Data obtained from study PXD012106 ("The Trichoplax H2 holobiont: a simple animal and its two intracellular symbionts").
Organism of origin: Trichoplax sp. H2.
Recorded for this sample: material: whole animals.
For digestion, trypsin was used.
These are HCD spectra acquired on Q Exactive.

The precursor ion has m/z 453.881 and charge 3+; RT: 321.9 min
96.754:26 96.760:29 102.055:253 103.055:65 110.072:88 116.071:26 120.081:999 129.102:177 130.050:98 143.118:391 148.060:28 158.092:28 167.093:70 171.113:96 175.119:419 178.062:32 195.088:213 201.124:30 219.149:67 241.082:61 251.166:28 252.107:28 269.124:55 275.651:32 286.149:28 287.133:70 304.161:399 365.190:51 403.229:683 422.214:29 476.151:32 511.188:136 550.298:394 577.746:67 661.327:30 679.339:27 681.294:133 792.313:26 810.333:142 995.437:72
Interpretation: AVGHGSGDEFVER
P(correct): 0.99
Runners-up: none found
Modified residues: none
Elemental formula: C57H86N18O21
Theoretical neutral mass: 1358.6215 Da
Matched intensity: 83%
Backbone bonds with an ion: 8 of 12
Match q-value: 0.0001
Protein match: Microsomal glutathione S-transferase 1 (TRIADDRAFT_63627, B3RNC7)
Residues: 62-74
Precursor neutral mass: 1358.621 Da
Assigned peaks:
96.754 26 ?
96.760 29 ?
102.055 253 E immonium
103.055 65 ?
110.072 88 H immonium
116.071 26 ?
120.081 999 F immonium
129.102 177 ?
130.050 98 ?
143.118 391 a2
148.060 28 ?
158.092 28 y1-NH3
167.093 70 internal GH-CO
171.113 96 b2
175.119 419 y1
178.062 32 ?
195.088 213 internal GH
201.124 30 ?
219.149 67 ?
241.082 61 ?
251.166 28 ?
252.107 28 internal GHG
269.124 55 ?
275.651 32 y4^2
286.149 28 y2-H2O
287.133 70 y2-NH3
304.161 399 y2
365.190 51 b4
403.229 683 y3
422.214 29 b5
476.151 32 ?
511.188 136 ?
550.298 394 y4
577.746 67 ?
661.327 30 y5-H2O
679.339 27 y5
681.294 133 b8
792.313 26 ?
810.333 142 b9
995.437 72 y9